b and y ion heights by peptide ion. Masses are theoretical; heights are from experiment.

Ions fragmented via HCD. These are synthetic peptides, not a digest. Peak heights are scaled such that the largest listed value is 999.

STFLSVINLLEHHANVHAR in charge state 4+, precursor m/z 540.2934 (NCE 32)
-----
175.119   63 <y1>
189.087   243 <b2>
246.156   50 <y2>
336.155   79 <b3>
383.215   83 <y3>
402.715   85 <y7²⁺>
432.902   14 <y11³⁺>
449.239   12 <b4>
470.916   17 <y12³⁺>
471.244   292 <y8²⁺>
508.611   144 <y13³⁺>
535.766   167 <y9²⁺>
536.271   80 <b5>
541.634   70 <y14³⁺>
570.645   263 <y15³⁺>
592.308   431 <y10²⁺>
596.326   117 <y5>
608.339   157 <y16³⁺>
648.850   355 <y11²⁺>
657.362   18 <y17³⁺>
667.363   227 <y6>
705.871   986 <y12²⁺>
762.413   999 <y13²⁺>
804.422   271 <y7>
811.947   280 <y14²⁺>
855.463   922 <y15²⁺>
912.005   99 <y16²⁺>
941.481   126 <y8>
1070.524   100 <y9>
1183.608   45 <y10>
-----

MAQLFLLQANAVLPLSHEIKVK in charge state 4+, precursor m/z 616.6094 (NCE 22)
-----
147.113   97 <y1>
331.143   198 <b3>
444.228   77 <b4>
525.819   292 <y9²⁺>
549.658   255 <y15³⁺>
582.361   440 <y10²⁺>
587.352   360 <y16³⁺>
591.296   319 <b5>
625.047   58 <y17³⁺>
631.895   749 <y11²⁺>
667.414   503 <y12²⁺>
704.380   607 <b6>
711.765   84 <y19³⁺>
724.435   936 <y13²⁺>
740.085   302 <b20³⁺>
759.954   999 <y14²⁺>
817.464   288 <b7>
823.983   686 <y15²⁺>
880.525   134 <y16²⁺>
945.523   121 <b8>
1050.631   99 <y9>
1201.640   65 <b11>
-----

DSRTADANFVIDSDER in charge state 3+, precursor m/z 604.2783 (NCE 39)
-----
175.119   266 <y1>
203.066   40 <b2>
304.162   999 <y2>
323.643   23 <b6²⁺>
359.162   48 <b7²⁺>
359.167   48 <b3>
416.183   23 <b8²⁺>
419.188   36 <y3>
460.215   20 <b4>
489.717   56 <b9²⁺>
506.221   416 <y4>
531.252   143 <b5>
621.247   452 <y5>
646.279   485 <b6>
717.316   229 <b7>
734.332   735 <y6>
831.359   867 <b8>
833.400   204 <y7>
978.428   249 <b9>
980.468   42 <y8>
1077.496   39 <b10>
-----

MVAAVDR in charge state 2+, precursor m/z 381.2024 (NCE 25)
-----
175.119   80 <y1>
231.116   156 <b2>
266.148   2 <y5²⁺>
290.146   13 <y2>
302.153   34 <b3>
315.682   6 <y6²⁺>
373.190   10 <b4>
389.214   59 <y3>
460.251   140 <y4>
531.289   999 <y5>
630.357   181 <y6>
-----

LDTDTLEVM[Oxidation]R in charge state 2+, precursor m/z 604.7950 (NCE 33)
-----
175.119   160 <y1>
229.118   999 <b2>
322.154   169 <y2>
330.166   164 <b3>
332.178   23 <y5²⁺>
382.702   31 <y6²⁺>
421.223   384 <y3>
445.193   90 <b4>
490.740   15 <y8²⁺>
546.241   78 <b5>
550.265   791 <y4>
659.325   27 <b6>
663.349   522 <y5>
764.397   557 <y6>
788.367   14 <b7>
879.424   315 <y7>
980.472   398 <y8>
1095.499   238 <y9>
-----

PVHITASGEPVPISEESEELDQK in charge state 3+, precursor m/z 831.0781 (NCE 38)
-----
147.113   624 <y1>
197.128   570 <b2>
275.171   296 <y2>
334.187   615 <b3>
390.198   272 <y3>
447.271   340 <b4>
495.256   194 <b10²⁺>
503.282   219 <y4>
548.319   182 <b5>
593.317   146 <b12²⁺>
619.356   200 <b6>
632.325   185 <y5>
706.388   230 <b7>
761.368   238 <y6>
763.410   153 <b8>
848.400   369 <y7>
892.452   999 <b9>
930.455   196 <b18²⁺>
1088.573   224 <b11>
1193.517   315 <y10>
-----

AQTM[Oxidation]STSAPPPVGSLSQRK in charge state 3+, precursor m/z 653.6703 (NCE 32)
-----
147.113   36 <y1>
200.103   186 <b2>
301.151   57 <b3>
486.285   112 <y9²⁺>
518.305   49 <y4>
534.812   347 <y10²⁺>
583.338   999 <y11²⁺>
618.857   90 <y12²⁺>
662.373   61 <y13²⁺>
712.896   59 <y14²⁺>
718.421   29 <y6>
756.412   140 <y15²⁺>
775.442   176 <y7>
794.335   74 <b8>
829.930   65 <y16²⁺>
874.510   51 <y8>
880.454   116 <y17²⁺>
971.563   312 <y9>
1068.616   269 <y10>
1165.669   242 <y11>
1323.738   32 <y13>
-----

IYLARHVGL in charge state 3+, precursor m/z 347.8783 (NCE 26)
-----
132.102   117 <y1>
189.123   189 <y2>
277.155   139 <b2>
288.192   55 <y3>
326.698   108 <y6²⁺>
377.722   43 <b6²⁺>
383.240   487 <y7²⁺>
425.251   32 <y4>
427.256   6 <b7²⁺>
455.767   49 <b8²⁺>
464.772   999 <y8²⁺>
581.352   85 <y5>
617.377   29 <b5>
652.389   815 <y6>
754.436   40 <b6>
765.473   239 <y7>
-----

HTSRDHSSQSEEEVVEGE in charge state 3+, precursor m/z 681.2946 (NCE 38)
-----
148.060   445 <y1>
205.082   315 <y2>
239.114   131 <b2>
334.124   29 <y3>
454.702   40 <b8²⁺>
518.731   137 <b9²⁺>
562.247   97 <b10²⁺>
597.274   113 <b5>
626.769   269 <b11²⁺>
691.290   522 <b12²⁺>
734.333   92 <b6>
755.811   999 <b13²⁺>
805.346   143 <b14²⁺>
821.365   50 <b7>
1036.455   36 <b9>
-----

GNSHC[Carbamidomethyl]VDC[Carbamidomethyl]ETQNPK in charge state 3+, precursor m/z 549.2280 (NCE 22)
-----
147.113   15 <y1>
172.072   67 <b2>
243.637   8 <y4²⁺>
244.166   171 <y2>
259.104   5 <b3>
294.161   125 <y5²⁺>
328.134   27 <b6²⁺>
358.208   133 <y3>
358.682   30 <y6²⁺>
385.648   402 <b7²⁺>
396.163   28 <b4>
438.698   346 <y7²⁺>
465.663   289 <b8²⁺>
486.267   281 <y4>
496.211   156 <y8²⁺>
530.185   371 <b9²⁺>
545.745   6 <y9²⁺>
556.193   37 <b5>
580.708   155 <b10²⁺>
587.315   999 <y5>
625.761   17 <y10²⁺>
644.738   55 <b11²⁺>
655.262   197 <b6>
694.290   27 <y11²⁺>
701.759   79 <b12²⁺>
716.357   517 <y6>
737.806   196 <y12²⁺>
770.289   328 <b7>
876.388   272 <y7>
930.319   79 <b8>
991.415   98 <y8>
1059.362   61 <b9>
1160.410   6 <b10>
-----

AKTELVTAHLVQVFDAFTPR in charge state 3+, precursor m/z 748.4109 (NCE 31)
-----
175.119   78 <y1>
200.139   849 <b2>
272.172   191 <y2>
301.187   156 <b3>
373.219   166 <y3>
430.230   104 <b4>
476.267   713 <b9²⁺>
520.288   140 <y4>
532.809   556 <b10²⁺>
543.314   114 <b5>
582.343   247 <b11²⁺>
591.325   565 <y5>
642.382   123 <b6>
646.372   432 <b12²⁺>
695.906   139 <b13²⁺>
706.352   457 <y6>
715.383   208 <y12²⁺>
750.902   60 <y13²⁺>
801.425   244 <y14²⁺>
814.467   158 <b8>
826.954   48 <b15²⁺>
850.960   315 <y15²⁺>
853.420   917 <y7>
907.502   304 <y16²⁺>
951.526   217 <b9>
952.489   661 <y8>
972.023   239 <y17²⁺>
1022.547   999 <y18²⁺>
1080.547   674 <y9>
1163.678   74 <b11>
1179.616   530 <y10>
1292.700   301 <y11>
1429.759   120 <y12>
-----